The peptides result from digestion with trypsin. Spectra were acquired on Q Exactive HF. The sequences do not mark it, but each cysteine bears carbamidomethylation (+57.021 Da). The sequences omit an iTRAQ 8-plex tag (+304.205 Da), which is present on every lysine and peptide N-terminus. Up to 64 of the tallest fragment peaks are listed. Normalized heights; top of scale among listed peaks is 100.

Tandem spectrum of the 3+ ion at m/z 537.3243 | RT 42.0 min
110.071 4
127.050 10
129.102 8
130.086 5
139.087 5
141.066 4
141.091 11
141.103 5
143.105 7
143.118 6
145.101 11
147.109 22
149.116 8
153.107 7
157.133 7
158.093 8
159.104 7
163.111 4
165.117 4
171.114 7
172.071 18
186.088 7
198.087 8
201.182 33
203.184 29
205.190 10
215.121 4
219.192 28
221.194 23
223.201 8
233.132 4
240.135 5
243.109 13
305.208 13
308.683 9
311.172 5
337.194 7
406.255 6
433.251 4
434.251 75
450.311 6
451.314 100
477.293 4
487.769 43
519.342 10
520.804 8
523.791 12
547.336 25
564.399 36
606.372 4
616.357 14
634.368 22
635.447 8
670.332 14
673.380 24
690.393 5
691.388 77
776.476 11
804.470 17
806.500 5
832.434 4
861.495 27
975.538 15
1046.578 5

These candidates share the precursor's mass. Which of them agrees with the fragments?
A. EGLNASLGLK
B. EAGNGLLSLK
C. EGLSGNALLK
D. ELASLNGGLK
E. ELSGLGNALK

ELSGLGNALK, listed as E. Ion types: b and y; matched: 4 for A, 4 for B, 5 for C, 5 for D and 11 for E.

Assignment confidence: 99%
Ion assignments:
  143.118 GL-CO internal
  158.093 NA-CO internal
  171.114 GL internal
  172.071 GN internal
  186.088 NA internal
  243.109 GNA internal
  406.255 a1
  434.251 b1
  451.314 y1
  519.342 a2
  547.336 b2
  564.399 y2
  606.372 a3
  616.357 b3-H2O
  634.368 b3
  673.380 b4-H2O
  691.388 b4
  776.476 a5
  804.470 b5
  806.500 y5
  861.495 b6
  975.538 b7
  1046.578 b8